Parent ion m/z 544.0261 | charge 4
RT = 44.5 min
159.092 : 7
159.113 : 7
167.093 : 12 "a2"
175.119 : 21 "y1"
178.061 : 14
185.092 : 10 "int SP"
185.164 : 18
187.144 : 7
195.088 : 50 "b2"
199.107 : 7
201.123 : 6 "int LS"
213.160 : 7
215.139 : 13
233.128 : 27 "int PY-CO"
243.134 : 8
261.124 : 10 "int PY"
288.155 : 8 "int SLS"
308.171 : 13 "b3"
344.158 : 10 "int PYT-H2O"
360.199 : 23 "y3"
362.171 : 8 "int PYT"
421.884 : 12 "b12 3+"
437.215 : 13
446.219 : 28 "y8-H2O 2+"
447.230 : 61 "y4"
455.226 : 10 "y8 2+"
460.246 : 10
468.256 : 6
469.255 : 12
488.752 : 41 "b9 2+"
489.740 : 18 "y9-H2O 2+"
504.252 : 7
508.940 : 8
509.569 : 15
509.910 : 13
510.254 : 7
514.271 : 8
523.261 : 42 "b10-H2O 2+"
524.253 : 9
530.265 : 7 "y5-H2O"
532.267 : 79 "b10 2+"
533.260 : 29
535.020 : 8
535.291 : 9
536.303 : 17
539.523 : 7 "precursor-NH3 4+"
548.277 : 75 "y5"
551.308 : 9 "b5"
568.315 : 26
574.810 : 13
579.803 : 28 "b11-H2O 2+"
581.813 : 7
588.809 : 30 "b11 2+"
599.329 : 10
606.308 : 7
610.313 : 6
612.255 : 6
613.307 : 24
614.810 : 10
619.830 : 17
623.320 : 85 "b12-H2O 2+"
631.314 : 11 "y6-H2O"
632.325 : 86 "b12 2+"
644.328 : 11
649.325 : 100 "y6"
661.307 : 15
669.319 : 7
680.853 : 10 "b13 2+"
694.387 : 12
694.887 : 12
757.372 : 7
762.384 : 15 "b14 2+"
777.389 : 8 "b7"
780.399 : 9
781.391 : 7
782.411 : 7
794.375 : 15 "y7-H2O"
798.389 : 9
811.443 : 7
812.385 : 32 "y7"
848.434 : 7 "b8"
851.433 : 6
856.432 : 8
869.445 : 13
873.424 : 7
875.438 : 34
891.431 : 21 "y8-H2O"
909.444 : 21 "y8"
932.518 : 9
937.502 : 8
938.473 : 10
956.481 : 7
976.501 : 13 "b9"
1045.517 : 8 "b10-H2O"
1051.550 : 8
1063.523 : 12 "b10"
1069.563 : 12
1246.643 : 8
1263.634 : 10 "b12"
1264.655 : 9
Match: GHLSRPEAQSLSPYTTSANR picked at isotope +1 (prob. 90%)
Bond coverage: 15 of 19; Stretches of unproven order: G1-H2, S4-R5, P6-E7, A18-N19

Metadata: The sample was taken from Homo sapiens. Experimental condition: strain: NB4; material: cells; medium: RPMI-1640; method: label-free nanoLC-MS/MS, Q Exactive, Top10 HCD. Peptides were produced with trypsin as the protease. MS2 fragmentation method: HCD.